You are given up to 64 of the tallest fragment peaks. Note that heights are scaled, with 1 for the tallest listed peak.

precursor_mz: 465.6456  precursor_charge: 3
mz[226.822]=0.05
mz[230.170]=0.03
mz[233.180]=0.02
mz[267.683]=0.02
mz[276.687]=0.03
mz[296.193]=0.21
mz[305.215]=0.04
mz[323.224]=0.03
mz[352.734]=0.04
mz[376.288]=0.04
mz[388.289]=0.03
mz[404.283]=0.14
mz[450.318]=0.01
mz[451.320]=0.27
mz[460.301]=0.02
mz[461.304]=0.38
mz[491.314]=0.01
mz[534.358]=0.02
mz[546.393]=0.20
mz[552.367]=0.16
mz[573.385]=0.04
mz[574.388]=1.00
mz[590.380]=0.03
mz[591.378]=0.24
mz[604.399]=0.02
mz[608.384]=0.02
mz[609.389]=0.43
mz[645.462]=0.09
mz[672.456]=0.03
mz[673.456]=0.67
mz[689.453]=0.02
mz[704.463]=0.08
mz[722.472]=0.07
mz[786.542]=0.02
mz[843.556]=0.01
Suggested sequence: (tmtpro)-VGLVIGTK(tmtpro)
Estimated confidence: confident, 99%
PTMs: a TMTpro tag on the N-terminus and a TMTpro tag on K8 | Chemical formula: C52[13C]14H117N11[15N]4O16 | Share of listed intensity explained: 92% | Backbone bonds with an ion: 7 of 7 | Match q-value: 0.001 | Taxon: Bdellovibrio bacteriovorus | Observed mass: 1393.915 Da | Stretches of unproven order: none
Fragment annotation:
y2-18^2: 267.683
y2^2: 276.687
y3-18^2: 296.193
whole tag: 305.215
y4-18^2: 352.734
a1: 376.288
b1: 404.283
y1: 451.320
b2: 461.304
y2-18: 534.358
a3: 546.393
y2: 552.367
b3: 574.388
y3-18: 591.378
y3: 609.389
a4: 645.462
b4: 673.456
y4-18: 704.463
y4: 722.472
b5: 786.542
b6: 843.556

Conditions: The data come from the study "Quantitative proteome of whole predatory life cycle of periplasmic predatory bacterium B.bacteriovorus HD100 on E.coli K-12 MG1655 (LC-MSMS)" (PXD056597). Taxon: Bdellovibrio bacteriovorus HD100. Recorded for this sample: strain: HD100 and K-12 MG1655; material: cell pellet; genotype: wild type; medium: Ca/HEPES buffer. Peptides were generated by digestion with trypsin. MS instrument: Orbitrap Fusion Lumos.